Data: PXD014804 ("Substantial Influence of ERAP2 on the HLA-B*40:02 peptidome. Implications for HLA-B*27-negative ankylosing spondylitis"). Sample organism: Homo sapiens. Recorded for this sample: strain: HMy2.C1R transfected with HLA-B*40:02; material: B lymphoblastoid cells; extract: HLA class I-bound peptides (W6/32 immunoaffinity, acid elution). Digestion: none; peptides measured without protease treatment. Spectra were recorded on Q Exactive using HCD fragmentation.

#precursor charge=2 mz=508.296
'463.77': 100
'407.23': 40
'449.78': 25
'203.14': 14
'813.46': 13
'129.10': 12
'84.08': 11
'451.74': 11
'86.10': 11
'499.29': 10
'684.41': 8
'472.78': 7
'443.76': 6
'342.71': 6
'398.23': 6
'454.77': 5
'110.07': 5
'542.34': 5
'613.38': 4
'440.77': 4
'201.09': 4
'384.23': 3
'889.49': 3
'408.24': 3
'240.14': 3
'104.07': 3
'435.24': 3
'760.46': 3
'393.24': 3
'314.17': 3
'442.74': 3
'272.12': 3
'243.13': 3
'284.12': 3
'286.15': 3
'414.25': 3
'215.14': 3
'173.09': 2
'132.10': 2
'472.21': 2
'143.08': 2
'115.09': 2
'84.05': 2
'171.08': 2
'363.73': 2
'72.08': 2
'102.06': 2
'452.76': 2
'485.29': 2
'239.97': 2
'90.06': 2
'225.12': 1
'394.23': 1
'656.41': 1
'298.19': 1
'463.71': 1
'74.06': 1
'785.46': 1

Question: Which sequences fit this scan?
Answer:
  REKKAAELA, high, 90%

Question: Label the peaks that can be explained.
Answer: 463.77 (b8++), 407.23 (b7++), 203.14 (y2), 813.46 (b7), 84.08 (imm K-NH3), 86.10 (imm L/I), 499.29 (p-H2O++), 684.41 (b6), 342.71 (b6++), 398.23 (b7-H2O++), 454.77 (b8-H2O++), 542.34 (b4), 613.38 (b5), 201.09 (internal AE), 314.17 (y3-H2O), 272.12 (internal AAE), 243.13 (internal EL), 286.15 (b2), 414.25 (b3), 215.14 (internal EL-CO), 173.09 (internal AE-CO), 143.08 (internal AA), 115.09 (internal AA-CO), 84.05 (imm E-H2O), 102.06 (imm E), 90.06 (y1), 225.12 (internal EL-H2O), 298.19 (b5-H2O++), 785.46 (a7)

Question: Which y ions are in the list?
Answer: y1 and y2.

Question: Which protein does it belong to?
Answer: NADH dehydrogenase [ubiquinone] 1 beta subcomplex subunit 7 (NDUFB7, P17568), residues 115 to 123.

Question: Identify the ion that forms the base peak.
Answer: The ion at m/z 463.77 is b8++, corresponding to the first 8 residues (REKKAAEL), charge 2+.